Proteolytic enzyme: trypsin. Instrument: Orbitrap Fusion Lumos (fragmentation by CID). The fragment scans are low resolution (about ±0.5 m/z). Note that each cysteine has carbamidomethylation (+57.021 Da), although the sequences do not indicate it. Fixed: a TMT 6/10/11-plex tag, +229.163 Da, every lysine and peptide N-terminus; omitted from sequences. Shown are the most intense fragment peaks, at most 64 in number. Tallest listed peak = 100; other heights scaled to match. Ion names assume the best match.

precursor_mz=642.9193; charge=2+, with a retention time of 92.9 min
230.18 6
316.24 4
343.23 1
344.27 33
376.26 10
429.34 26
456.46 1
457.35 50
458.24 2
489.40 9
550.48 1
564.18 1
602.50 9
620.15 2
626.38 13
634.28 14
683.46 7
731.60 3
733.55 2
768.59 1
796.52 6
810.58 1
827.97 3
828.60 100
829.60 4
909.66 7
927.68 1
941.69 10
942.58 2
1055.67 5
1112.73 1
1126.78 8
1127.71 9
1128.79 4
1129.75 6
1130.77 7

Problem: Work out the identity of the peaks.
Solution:
m/z 376.26: y1 +K
m/z 489.40: y2 +L
m/z 602.50: y3 +I
m/z 731.60: y4 +E
m/z 828.60: y5 +P
m/z 941.69: y6 +I
m/z 344.27: b1 +N
m/z 457.35: b2 +I
m/z 683.46: b4 +PE
m/z 796.52: b5 +I
m/z 909.66: b6 +L
m/z 810.58: y5-18
m/z 316.24: a1
m/z 429.34: a2
m/z 634.28: p-18^2
m/z 458.24: b2 13C
m/z 829.60: y5 13C
m/z 942.58: y6 13C

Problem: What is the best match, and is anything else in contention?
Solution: NIPEILK (near certain)